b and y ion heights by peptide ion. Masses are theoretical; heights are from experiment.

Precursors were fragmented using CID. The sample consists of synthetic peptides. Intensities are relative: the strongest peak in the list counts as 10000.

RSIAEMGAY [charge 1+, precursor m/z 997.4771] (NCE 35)
	357.224: 400 [b3+]
	428.262: 1600 [b4+]
	441.180: 200 [y4+]
	557.304: 10000 [b5+]
	641.260: 200 [y6+]
	688.345: 1500 [b6+]
	745.366: 2600 [b7+]
	754.344: 400 [y7+]
	816.403: 7500 [b8+]
	841.376: 100 [y8+]

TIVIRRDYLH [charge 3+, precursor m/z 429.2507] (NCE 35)
	156.077: 1700 [y1+]
	215.139: 500 [b2+]
	352.180: 100 [y5++]
	370.250: 500 [b6++]
	432.224: 100 [y3+]
	486.772: 600 [y7++]
	509.296: 2700 [b8++]
	536.307: 10000 [y8++]
	565.838: 5400 [b9++]
	592.849: 600 [y9++]

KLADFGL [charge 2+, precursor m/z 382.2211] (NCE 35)
	132.102: 2000 [y1+]
	189.123: 2500 [y2+]
	242.186: 1200 [b2+]
	313.223: 2700 [b3+]
	316.674: 700 [b6++]
	336.192: 2000 [y3+]
	428.250: 2200 [b4+]
	451.219: 2900 [y4+]
	522.256: 1899 [y5+]
	575.319: 3899 [b5+]
	632.340: 10000 [b6+]

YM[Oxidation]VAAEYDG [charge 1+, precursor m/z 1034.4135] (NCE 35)
	311.106: 100 [b2+]
	410.174: 600 [b3+]
	481.212: 1400 [b4+]
	483.172: 200 [y4+]
	552.249: 1300 [b5+]
	554.209: 300 [y5+]
	625.246: 700 [y6+]
	681.291: 5298 [b6+]
	724.315: 1801 [y7+]
	844.355: 8799 [b7+]
	871.350: 200 [y8+]
	959.382: 10000 [b8+]

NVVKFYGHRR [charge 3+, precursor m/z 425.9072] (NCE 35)
	175.119: 800 [y1+]
	214.119: 800 [b2+]
	263.154: 1000 [y4++]
	294.679: 1300 [b5++]
	313.187: 400 [b3+]
	344.686: 300 [y5++]
	376.211: 2000 [b6++]
	404.721: 3701 [b7++]
	418.220: 1500 [y6++]
	468.279: 100 [y3+]
	473.251: 200 [b8++]
	482.267: 2300 [y7++]
	531.801: 10000 [y8++]
	551.301: 500 [b9++]
	581.336: 600 [y9++]
	588.350: 700 [b5+]

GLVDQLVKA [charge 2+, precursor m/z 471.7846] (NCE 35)
	171.113: 600 [b2+]
	218.150: 4600 [y2+]
	270.181: 900 [b3+]
	317.218: 700 [y3+]
	385.208: 300 [b4+]
	386.732: 1600 [y7++]
	427.261: 6201 [b8++]
	430.302: 200 [y4+]
	513.267: 400 [b5+]
	558.361: 200 [y5+]
	626.351: 900 [b6+]
	673.388: 2400 [y6+]
	725.419: 10000 [b7+]
	772.456: 2100 [y7+]
	853.514: 700 [b8+]

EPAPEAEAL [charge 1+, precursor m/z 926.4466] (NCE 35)
	298.140: 4299 [b3+]
	395.193: 100 [b4+]
	403.219: 200 [y4+]
	524.235: 200 [b5+]
	595.272: 800 [b6+]
	629.314: 10000 [y6+]
	700.351: 1899 [y7+]
	724.315: 2400 [b7+]
	795.352: 3501 [b8+]
	797.404: 200 [y8+]

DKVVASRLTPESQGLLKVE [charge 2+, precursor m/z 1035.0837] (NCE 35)
	375.224: 400 [y3+]
	442.266: 200 [b4+]
	488.308: 300 [y4+]
	513.303: 200 [b5+]
	658.413: 300 [y6+]
	734.891: 400 [b14++]
	735.420: 200 [y13++]
	756.436: 600 [b7+]
	791.433: 1200 [b15++]
	847.975: 1400 [b16++]
	863.989: 300 [y16++]
	869.520: 700 [b8+]
	873.504: 900 [y8+]
	912.023: 2300 [b17++]
	913.523: 500 [y17++]
	961.557: 10000 [b18++]
	970.568: 4299 [b9+]
	977.570: 3501 [y18++]
	1002.547: 300 [y9+]
	1067.621: 100 [b10+]
	1099.599: 2700 [y10+]
	1196.663: 1899 [b11+]
	1200.647: 400 [y11+]
	1283.695: 300 [b12+]
	1313.731: 200 [y12+]
	1411.754: 900 [b13+]
	1468.775: 400 [b14+]
	1469.832: 300 [y13+]
	1556.864: 300 [y14+]
	1581.859: 1200 [b15+]
	1627.901: 300 [y15+]
	1694.944: 1300 [b16+]
	1726.970: 100 [y16+]

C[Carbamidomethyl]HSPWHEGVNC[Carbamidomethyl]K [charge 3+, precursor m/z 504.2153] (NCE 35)
	260.631: 192 [y4++]
	298.097: 3269 [b2+]
	307.143: 385 [y2+]
	353.663: 577 [y6++]
	385.129: 2115 [b3+]
	403.164: 3076 [b6++]
	421.186: 769 [y3+]
	422.193: 2500 [y7++]
	467.685: 3269 [b7++]
	482.182: 577 [b4+]
	496.196: 3269 [b8++]
	515.232: 577 [y8++]
	520.255: 577 [y4+]
	545.730: 577 [b9++]
	563.759: 3462 [y9++]
	577.276: 4038 [y5+]
	602.751: 769 [b10++]
	607.275: 10000 [y10++]
	668.261: 1154 [b5+]
	675.804: 385 [y11++]
	682.767: 1346 [b11++]
	706.319: 4231 [y6+]
	805.320: 385 [b6+]
	843.378: 1154 [y7+]

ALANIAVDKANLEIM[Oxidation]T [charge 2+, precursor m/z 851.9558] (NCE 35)
	267.101: 1801 [y2+]
	370.208: 600 [b4+]
	380.185: 3101 [y3+]
	483.293: 2000 [b5+]
	484.282: 300 [b10++]
	509.228: 2000 [y4+]
	541.304: 300 [b11++]
	554.330: 1000 [b6+]
	597.846: 200 [b12++]
	622.312: 1600 [y5+]
	653.398: 2300 [b7+]
	662.367: 1899 [b13++]
	718.909: 1700 [b14++]
	724.377: 200 [y13++]
	736.355: 3101 [y6+]
	759.895: 200 [y14++]
	768.425: 1100 [b8+]
	792.427: 9502 [b15++]
	807.392: 900 [y7+]
	816.437: 300 [y15++]
	896.520: 1200 [b9+]
	935.487: 1100 [y8+]
	967.557: 3101 [b10+]
	1050.514: 3899 [y9+]
	1081.600: 3799 [b11+]
	1149.582: 2600 [y10+]
	1194.684: 10000 [b12+]
	1220.619: 4600 [y11+]
	1323.727: 8799 [b13+]
	1333.703: 300 [y12+]
	1436.811: 8999 [b14+]
	1447.746: 100 [y13+]

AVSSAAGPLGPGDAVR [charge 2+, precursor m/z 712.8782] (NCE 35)
	274.187: 100 [y2+]
	345.224: 600 [y3+]
	416.214: 700 [b5+]
	441.246: 300 [y9++]
	460.251: 200 [y4+]
	469.756: 1400 [y10++]
	487.251: 1300 [b6+]
	505.275: 400 [y11++]
	540.793: 200 [y12++]
	544.273: 1100 [b7+]
	584.309: 1000 [y13++]
	614.326: 3000 [y6+]
	627.826: 2400 [y14++]
	641.325: 300 [b8+]
	671.347: 5298 [y7+]
	677.360: 400 [y15++]
	754.409: 1801 [b9+]
	784.431: 300 [y8+]
	811.431: 1100 [b10+]
	881.484: 7300 [y9+]
	938.505: 10000 [y10+]
	965.505: 200 [b12+]
	1009.543: 5801 [y11+]
	1080.580: 2900 [y12+]
	1151.569: 300 [b14+]
	1167.612: 400 [y13+]
	1250.638: 600 [b15+]
	1254.644: 500 [y14+]

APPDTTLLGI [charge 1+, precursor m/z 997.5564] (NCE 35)
	381.177: 200 [b4+]
	482.225: 300 [b5+]
	583.272: 400 [b6+]
	696.356: 3101 [b7+]
	809.440: 10000 [b8+]
	829.467: 700 [y8+]
	866.462: 2400 [b9+]
	926.519: 700 [y9+]